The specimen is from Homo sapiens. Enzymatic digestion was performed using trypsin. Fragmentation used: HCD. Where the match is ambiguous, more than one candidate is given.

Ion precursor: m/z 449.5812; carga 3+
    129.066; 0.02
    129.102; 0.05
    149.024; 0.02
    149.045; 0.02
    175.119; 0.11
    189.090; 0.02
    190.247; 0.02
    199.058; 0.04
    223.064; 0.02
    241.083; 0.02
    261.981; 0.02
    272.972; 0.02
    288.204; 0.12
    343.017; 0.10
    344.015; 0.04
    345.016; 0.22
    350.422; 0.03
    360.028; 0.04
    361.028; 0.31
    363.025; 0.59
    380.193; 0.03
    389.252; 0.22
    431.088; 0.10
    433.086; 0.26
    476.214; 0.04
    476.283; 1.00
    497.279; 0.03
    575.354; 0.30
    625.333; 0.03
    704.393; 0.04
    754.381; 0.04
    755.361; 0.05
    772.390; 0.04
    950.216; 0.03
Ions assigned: 129.102 [b2^2], 175.119 [y1], 288.204 [y2], 389.252 [y3], 476.283 [y4], 575.354 [y5], 625.333 [b5-H2O], 704.393 [y6], 754.381 [b6-H2O], 755.361 [b6-NH3], 772.390 [b6]
Proposed sequence: KKQEEEVSTLR
Probability correct: 99%
Mods: none
Elemental formula: C56H99N17O21
Calculated monoisotopic mass: 1345.7201 Da
Precursor mass error: +1.2 ppm
Protein: Max-like protein X (MLX, Q9UH92)
Observed mass: 1345.722 Da